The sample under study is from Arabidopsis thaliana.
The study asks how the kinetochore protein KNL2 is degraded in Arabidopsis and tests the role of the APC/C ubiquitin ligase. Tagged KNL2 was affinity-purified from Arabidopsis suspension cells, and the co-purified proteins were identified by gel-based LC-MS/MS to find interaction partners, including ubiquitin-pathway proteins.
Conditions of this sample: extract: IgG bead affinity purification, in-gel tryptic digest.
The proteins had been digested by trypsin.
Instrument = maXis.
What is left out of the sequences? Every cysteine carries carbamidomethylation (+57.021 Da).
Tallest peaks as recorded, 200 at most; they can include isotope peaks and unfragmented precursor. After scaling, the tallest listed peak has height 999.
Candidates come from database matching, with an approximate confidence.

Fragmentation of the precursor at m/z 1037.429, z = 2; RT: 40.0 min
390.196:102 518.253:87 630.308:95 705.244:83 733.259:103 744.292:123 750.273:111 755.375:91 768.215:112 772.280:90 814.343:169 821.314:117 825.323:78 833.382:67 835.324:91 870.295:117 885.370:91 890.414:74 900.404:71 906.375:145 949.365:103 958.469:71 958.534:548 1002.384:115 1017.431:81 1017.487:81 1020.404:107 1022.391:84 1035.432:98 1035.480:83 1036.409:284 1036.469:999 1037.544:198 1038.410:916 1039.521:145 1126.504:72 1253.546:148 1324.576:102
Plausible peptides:
1. DNNQDYAGAASGGGGYWQDK (very likely, 90%)
Share of listed intensity explained: 14%
Cleavages seen: 5 of 19
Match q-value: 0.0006
Measured neutral mass: 2072.843 Da
Marked peaks: 390.196 (y3); 750.273 (b6); 821.314 (b7); 949.365 (b9); 1002.384 (b10-H2O); 1020.404 (b10); 1253.546 (y13); 1324.576 (y14)